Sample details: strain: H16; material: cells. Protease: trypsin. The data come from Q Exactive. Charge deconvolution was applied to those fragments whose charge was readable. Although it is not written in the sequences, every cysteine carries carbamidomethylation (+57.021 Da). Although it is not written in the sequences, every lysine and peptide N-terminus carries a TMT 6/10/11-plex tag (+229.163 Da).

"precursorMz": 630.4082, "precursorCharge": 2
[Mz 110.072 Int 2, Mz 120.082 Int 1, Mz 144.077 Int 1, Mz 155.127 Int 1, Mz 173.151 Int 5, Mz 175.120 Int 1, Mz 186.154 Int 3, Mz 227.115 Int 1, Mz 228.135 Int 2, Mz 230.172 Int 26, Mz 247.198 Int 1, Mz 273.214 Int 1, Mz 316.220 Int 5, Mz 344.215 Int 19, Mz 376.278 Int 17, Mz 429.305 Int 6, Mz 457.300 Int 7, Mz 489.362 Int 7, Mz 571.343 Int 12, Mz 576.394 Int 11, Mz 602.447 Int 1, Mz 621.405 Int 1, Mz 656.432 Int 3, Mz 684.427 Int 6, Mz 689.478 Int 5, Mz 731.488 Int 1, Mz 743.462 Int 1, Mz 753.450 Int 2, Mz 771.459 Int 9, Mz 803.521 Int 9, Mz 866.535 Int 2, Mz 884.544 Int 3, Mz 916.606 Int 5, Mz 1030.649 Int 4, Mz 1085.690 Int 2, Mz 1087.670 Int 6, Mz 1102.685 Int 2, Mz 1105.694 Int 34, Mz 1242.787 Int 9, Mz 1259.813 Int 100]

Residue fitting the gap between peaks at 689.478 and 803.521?
Here the gap is 114.043, a match for asparagine (N) with its residue mass of 114.043.

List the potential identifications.
NINLSIK [0.99]

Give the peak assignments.
230.172  whole tag
316.220  a1
344.215  b1
376.278  y1
429.305  a2
457.300  b2
489.362  y2
571.343  b3
576.394  y3
621.405  prec-H2O++
656.432  a4
684.427  b4
689.478  y4
743.462  a5
753.450  b5-H2O
771.459  b5
803.521  y5
866.535  b6-H2O
884.544  b6
916.606  y6
1259.813  prec